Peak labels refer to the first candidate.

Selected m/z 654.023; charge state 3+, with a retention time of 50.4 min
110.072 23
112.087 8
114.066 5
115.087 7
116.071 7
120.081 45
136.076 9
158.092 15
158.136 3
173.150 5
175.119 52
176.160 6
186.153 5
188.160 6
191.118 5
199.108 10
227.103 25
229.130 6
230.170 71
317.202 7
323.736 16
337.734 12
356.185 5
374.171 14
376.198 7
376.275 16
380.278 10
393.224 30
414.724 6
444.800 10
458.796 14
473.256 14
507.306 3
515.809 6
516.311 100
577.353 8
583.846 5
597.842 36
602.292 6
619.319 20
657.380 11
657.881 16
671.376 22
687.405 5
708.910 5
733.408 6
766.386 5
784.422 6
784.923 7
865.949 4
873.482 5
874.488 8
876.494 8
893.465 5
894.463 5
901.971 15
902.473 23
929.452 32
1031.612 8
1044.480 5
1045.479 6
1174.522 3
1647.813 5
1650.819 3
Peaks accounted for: 175.119 -> y(1) +R, 393.224 -> y(3) +FA, 619.319 -> y(5) +PE, 766.386 -> y(6) +F, 929.452 -> y(7) +Y, 1044.480 -> y(8) +D, 317.202 -> b(1) +(+229.16)-S, 337.734 -> b(2)(2+) +K(+229.16), 458.796 -> b(4)(2+) +IE, 1031.612 -> b(5) +D, 516.311 -> b(5)(2+), 597.842 -> b(6)(2+) +Y, 671.376 -> b(7)(2+) +F, 784.422 -> b(9)(2+) +PE, 158.092 -> y(1)-17, 229.130 -> y(2)-17, 376.198 -> y(3)-17, 602.292 -> y(5)-17, 507.306 -> b(5)-18(2+), 199.108 -> internal PE-28, 227.103 -> internal PE, 374.171 -> internal FPE, 112.087 -> Imm-R-17, 120.081 -> Imm-F, 136.076 -> Imm-Y, 230.170 -> cleaved tag, 784.923 -> b(9)(2+) M+1, 1045.479 -> y(8) M+1
Best match: (+229.16)-SK(+229.16)IEDYFPEFAR
Posterior probability: 99%
Modifications: a TMT 6/10/11-plex tag on the N-terminus and a TMT 6/10/11-plex tag on K2; Share of listed intensity explained: 66%; Protein: Guanine nucleotide-binding protein G(s) subunit alpha isoforms XLas (Gnas, Q6R0H7); Residues: 1045-1056

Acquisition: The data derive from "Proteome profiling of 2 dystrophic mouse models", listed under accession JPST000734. Biological source: Mus musculus. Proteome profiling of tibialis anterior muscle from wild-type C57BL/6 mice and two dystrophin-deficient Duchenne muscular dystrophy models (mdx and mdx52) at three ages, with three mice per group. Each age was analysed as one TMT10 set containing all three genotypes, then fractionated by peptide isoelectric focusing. Experimental condition: strain: C57BL/6 background; material: tibialis anterior muscle; health: mixed: healthy and Duchenne muscular dystrophy models; multiplexed genotypes: wild type, mdx, mdx52 (3 mice each); fraction: IEF fraction 64. Enzymatic digestion was performed using trypsin. Instrument: Q Exactive; fragmentation: HCD.